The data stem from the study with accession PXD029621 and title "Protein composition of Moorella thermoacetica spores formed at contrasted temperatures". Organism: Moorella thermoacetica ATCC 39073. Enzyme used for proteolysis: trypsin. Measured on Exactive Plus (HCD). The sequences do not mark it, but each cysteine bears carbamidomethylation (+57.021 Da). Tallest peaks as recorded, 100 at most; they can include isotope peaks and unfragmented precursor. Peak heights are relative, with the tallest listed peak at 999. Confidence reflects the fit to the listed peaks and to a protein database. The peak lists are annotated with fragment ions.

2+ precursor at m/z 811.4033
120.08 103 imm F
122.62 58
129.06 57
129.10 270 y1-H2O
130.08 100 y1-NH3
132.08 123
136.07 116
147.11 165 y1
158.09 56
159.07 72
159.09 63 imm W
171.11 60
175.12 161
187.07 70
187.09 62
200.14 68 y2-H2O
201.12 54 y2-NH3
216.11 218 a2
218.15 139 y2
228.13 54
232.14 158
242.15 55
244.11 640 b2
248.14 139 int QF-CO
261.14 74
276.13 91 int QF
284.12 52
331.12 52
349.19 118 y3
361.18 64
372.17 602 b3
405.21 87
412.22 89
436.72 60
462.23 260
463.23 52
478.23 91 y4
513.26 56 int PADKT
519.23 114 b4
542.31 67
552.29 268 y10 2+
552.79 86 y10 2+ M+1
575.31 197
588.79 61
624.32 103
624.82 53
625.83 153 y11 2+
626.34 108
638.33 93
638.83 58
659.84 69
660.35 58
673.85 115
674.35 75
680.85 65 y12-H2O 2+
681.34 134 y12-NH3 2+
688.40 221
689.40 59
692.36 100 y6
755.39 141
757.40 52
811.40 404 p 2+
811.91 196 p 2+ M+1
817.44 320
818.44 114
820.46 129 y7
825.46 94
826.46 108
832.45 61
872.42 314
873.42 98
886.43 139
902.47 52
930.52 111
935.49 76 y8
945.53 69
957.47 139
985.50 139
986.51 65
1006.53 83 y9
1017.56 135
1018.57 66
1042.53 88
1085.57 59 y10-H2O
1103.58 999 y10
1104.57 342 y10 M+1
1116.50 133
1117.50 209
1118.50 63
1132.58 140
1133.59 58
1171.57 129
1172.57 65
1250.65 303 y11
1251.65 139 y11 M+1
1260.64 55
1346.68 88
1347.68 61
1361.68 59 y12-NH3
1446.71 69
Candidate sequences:
- GWQFPADKTIEMAK 0.99
Modified residues: none
Molecular formula: C74H112N18O21S
Error: -3.1 ppm
Intensity explained: 50%
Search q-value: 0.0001
Precursor neutral mass: 1620.792 Da
Order not shown by the fragments: G1-W2, T9-I10